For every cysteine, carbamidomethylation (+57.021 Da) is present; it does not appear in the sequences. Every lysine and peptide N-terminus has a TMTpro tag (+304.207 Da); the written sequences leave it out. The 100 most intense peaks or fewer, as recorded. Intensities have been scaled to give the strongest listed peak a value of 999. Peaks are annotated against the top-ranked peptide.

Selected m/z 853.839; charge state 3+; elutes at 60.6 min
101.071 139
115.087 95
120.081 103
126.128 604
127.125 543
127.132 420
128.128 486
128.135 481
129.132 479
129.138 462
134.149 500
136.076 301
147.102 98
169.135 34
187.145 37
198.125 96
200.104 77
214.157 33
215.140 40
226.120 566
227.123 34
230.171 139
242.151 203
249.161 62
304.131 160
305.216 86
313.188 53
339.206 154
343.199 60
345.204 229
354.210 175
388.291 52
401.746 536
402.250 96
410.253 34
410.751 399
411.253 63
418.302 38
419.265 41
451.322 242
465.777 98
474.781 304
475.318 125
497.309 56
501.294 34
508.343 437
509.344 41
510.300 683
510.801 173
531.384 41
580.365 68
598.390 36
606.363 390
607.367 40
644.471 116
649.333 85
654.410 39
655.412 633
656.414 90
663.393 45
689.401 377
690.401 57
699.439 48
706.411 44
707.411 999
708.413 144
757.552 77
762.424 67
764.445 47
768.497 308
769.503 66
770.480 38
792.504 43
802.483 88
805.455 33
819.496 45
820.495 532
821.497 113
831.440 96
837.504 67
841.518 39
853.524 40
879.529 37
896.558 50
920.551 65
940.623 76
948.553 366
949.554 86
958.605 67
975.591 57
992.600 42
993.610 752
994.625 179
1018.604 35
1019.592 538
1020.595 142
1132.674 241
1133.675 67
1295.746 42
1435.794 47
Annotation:
101.07,immonium Q
120.08,immonium F
126.13,tag reporter
127.13,tag reporter
127.13,tag reporter
128.13,tag reporter
128.14,tag reporter
129.13,tag reporter
129.14,tag reporter
134.15,tag reporter
136.08,immonium Y
187.15,internal TL-CO
198.13,internal PQ-CO
200.10,internal QA
214.16,internal LQ-CO
215.14,internal TL
226.12,internal PQ
227.12,internal PQ 13C
242.15,internal LQ
305.22,cleaved tag
313.19,internal LQA
339.21,internal IPQ
343.20,internal TLQ
451.32,y1
475.32,b2
497.31,y6 2+
508.34,y2
509.34,y2 13C
606.36,b3
607.37,b3 13C
655.41,y3
656.41,y3 13C
689.40,b4-H2O
690.40,b4-H2O 13C
707.41,b4
708.41,b4 13C
768.50,y4
769.50,y4 13C
792.50,a5
802.48,b5-H2O
820.50,b5
821.50,b5 13C
879.53,y5-NH3
896.56,y5
948.55,b6
949.55,b6 13C
993.61,y6
1019.59,b7
1020.60,b7 13C
1132.67,b8
1133.68,b8 13C
1295.75,b9
1435.79,b11-H2O
Candidate sequences:
#1 GLMTLQALYGTIPQIFGK (very high, 99%)
Modifications: only the fixed ones
Calculated monoisotopic mass: 2558.4791 Da
Explained intensity: 72%
Organism: Mus musculus
Likely co-fragmented peptide: ILIIGGSIANFTNVAATFK (3+), giving b2 531.38, y2 598.39, b3 644.47, y3 699.44, b4 757.55, y4 770.48, y5 841.52

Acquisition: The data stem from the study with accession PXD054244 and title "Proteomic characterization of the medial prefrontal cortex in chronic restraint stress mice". Derived from Mus musculus. Conditions of this sample: material: medial prefrontal cortex. The enzyme used for digestion was trypsin. Instrument: Orbitrap Fusion Lumos.